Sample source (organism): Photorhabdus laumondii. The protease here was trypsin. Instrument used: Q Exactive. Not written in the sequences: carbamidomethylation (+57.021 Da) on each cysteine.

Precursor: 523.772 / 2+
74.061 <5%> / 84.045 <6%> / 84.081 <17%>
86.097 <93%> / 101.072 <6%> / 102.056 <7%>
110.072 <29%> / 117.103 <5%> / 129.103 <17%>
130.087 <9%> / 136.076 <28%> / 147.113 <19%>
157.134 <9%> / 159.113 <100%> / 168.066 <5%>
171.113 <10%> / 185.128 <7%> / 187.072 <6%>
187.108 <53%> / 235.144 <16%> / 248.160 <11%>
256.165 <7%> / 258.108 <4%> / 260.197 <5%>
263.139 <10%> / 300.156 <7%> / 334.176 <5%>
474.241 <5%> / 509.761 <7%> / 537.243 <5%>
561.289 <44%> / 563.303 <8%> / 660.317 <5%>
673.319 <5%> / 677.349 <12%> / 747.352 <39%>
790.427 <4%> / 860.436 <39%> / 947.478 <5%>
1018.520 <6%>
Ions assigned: y1 (147.113) | y2 (248.160) | y5 (561.289) | y7 (747.352) | y8 (860.436) | b2 (187.108) | y1-18 (129.103) | y1-17 (130.087) | a2 (159.113) | internal LG (171.113) | internal LGE (300.156) | imm T (74.061) | imm E-18 (84.045) | imm K-17 (84.081) | imm L/I (86.097) | imm E (102.056)
Putative peptide: SVLGEPSETK
Confidence: 99%
Modifications: none | Elemental formula: C44H75N11O18 | Monoisotopic mass: 1045.5292 Da | Share of listed intensity explained: 70% | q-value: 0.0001 | Source protein: Pyocin immunity protein (GPY51_16170, A0A6L9JQJ6) | Location: 93-102 | Protein's organism: Photorhabdus laumondii | Precursor neutral mass: 1045.529 Da
Probably mixed in: EGALNSSEIK (2+, m/z 524.27): b2 (187.072) | b3 (258.108) | y2 (260.197) | y5 (563.303) | y6 (677.349) | y7 (790.427)